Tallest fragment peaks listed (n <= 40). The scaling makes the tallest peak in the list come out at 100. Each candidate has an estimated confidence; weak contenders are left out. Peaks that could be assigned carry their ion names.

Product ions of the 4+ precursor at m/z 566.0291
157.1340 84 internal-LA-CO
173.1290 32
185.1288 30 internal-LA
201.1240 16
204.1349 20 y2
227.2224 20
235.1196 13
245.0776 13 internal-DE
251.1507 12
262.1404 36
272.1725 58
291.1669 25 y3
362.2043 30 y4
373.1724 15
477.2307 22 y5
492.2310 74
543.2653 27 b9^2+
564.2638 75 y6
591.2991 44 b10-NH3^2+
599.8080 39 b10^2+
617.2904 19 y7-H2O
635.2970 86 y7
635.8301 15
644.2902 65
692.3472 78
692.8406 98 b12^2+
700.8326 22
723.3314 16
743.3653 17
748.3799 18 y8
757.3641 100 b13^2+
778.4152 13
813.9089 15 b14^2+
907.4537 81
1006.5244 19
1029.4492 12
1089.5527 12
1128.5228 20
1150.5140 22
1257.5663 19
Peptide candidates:
1. KQVEAERDELADELASN(+0.98)ASGK [0.99]
Modifications: deamidation on N17; Chemical formula: C92H153N27O39; Share of listed intensity explained: 52%; Cleavages seen: 10 of 20; From protein: Myosin-11a isoform X1 (myh11a, A0A8M9QFE6); Position in protein: 1711-1731; Species: Danio rerio; Order taken from the database: K1-E9, A11-D12, G20-K21

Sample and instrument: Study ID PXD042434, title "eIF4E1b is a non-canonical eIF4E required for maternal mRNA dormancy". Source organism: Danio rerio. Proteins were proteolysed with trypsin. The technique used to fragment the peptides was HCD.